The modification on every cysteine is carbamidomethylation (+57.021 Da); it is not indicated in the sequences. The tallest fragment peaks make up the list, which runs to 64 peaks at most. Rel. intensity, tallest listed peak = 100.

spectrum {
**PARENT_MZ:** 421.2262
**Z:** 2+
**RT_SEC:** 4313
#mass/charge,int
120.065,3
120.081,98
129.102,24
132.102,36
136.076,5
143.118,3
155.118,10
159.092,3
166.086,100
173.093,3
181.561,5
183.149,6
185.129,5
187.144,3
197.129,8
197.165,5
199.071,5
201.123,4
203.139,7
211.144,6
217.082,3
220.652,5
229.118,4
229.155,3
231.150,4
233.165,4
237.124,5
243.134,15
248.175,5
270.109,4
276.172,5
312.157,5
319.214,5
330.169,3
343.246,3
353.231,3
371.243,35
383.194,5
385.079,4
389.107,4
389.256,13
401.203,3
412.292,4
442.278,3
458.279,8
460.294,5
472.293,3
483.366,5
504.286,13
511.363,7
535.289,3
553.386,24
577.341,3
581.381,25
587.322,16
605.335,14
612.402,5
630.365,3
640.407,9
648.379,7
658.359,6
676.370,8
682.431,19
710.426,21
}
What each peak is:
ion	m/z
y1 +F	166.086
y2 +A	237.124
b2 +KF	276.172
b3 +L	389.256
b4 +D	504.286
b5 +T	605.335
b6 +A	676.370
b3-18	371.243
b5-18	587.322
b6-18	658.359
a2	248.175
a5	577.341
a6	648.379
int TA	173.093
int DT-18	199.071
int LD-28	201.123
int DT	217.082
int LD	229.118
int LDT-18	312.157
int LDT	330.169
int LDTA	401.203
immonium F	120.081
Suggested sequence: KFLDTAF (confidence 99%)
Molecular formula: C41H60N8O11
Theoretical neutral mass: 840.4382 Da
Intensity explained: 52%
Source protein: 2-oxoglutarate dehydrogenase-like, mitochondrial (OGDHL, Q9ULD0)
Precursor neutral mass: 840.438 Da

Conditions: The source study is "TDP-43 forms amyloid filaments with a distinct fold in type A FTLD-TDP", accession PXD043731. The sample was prepared from Homo sapiens. The sample was digested using chymotrypsin. Precursors were fragmented using HCD; instrument: Orbitrap Eclipse.